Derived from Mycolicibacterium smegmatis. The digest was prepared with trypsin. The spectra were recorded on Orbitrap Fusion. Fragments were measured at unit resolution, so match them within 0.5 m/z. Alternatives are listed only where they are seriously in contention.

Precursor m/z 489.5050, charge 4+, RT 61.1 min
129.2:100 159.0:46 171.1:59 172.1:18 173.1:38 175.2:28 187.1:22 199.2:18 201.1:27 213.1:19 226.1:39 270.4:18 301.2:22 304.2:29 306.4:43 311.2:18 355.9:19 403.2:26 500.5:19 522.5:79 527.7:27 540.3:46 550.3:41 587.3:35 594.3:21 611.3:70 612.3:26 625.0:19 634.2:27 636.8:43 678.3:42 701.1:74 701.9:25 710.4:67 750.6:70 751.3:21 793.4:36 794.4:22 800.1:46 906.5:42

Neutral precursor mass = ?
Evaluating 4 × (m/z − 1.00728) gives 1953.991 Da.

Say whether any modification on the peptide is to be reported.
No.

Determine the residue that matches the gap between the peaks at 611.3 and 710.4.
Here the gap is 99.1, a match for valine (V) with its residue mass of 99.1.

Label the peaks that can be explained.
175.2: y1 +R; 304.2: y2 +E; 403.2: y3 +V; 540.3: y4 +H; 611.3: y5 +A; 306.4: y5^2+; 710.4: y6 +V; 355.9: y6^2+; 527.7: y10^2+; 634.2: y12^2+ +PD; 173.1: b2 +DG; 301.2: b3 +Q; 625.0: y12-18^2+; 594.3: y5-17 or b17^3+; 612.3: y5 13C

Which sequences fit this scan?
DGQIKFPDGSSIVAHVER
Estimated confidence: 0.99

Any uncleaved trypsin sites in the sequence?
Total missed: 1 (after K5).

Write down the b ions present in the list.
b2 and b3.